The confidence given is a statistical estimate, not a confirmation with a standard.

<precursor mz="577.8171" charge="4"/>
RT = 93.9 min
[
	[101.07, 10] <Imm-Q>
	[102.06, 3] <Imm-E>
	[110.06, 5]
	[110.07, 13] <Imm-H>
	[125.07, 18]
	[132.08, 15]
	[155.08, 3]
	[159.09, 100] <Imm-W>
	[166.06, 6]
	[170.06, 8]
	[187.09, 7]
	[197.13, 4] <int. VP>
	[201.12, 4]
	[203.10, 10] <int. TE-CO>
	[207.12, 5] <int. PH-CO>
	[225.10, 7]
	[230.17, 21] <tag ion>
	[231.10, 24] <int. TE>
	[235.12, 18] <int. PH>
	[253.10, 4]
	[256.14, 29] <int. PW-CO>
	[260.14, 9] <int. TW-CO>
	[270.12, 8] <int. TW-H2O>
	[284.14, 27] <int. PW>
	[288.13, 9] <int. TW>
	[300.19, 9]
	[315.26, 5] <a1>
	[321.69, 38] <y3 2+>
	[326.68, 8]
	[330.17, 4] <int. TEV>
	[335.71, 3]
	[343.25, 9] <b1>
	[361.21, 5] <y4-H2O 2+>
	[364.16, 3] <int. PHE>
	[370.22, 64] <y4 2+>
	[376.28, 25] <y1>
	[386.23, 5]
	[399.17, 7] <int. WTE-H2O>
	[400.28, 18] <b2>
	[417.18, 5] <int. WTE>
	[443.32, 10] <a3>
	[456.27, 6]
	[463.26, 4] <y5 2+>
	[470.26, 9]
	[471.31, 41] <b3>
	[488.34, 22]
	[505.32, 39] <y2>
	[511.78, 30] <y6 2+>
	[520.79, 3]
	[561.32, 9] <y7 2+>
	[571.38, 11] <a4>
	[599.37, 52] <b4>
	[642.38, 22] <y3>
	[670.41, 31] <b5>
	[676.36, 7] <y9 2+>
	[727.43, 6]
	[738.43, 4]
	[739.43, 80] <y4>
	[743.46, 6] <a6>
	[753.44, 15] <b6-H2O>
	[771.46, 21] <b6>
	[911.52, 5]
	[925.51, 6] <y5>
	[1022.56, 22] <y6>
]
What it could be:
  (+229.16)-LGAQATWTEVPWPHEK(+229.16), probability 0.99
Molecular formula: C102[13C]8H164N24[15N]2O28; Theoretical neutral mass: 2307.2417 Da; Explained intensity: 85%; Bonds covered: 14 of 15; Neutral mass: 2307.239 Da; Residues the ladder does not order: T8-E9

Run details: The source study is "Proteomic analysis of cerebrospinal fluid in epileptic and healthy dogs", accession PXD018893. Species sampled: Canis lupus familiaris. Cleaved with trypsin. Spectrometer: Q Exactive Plus.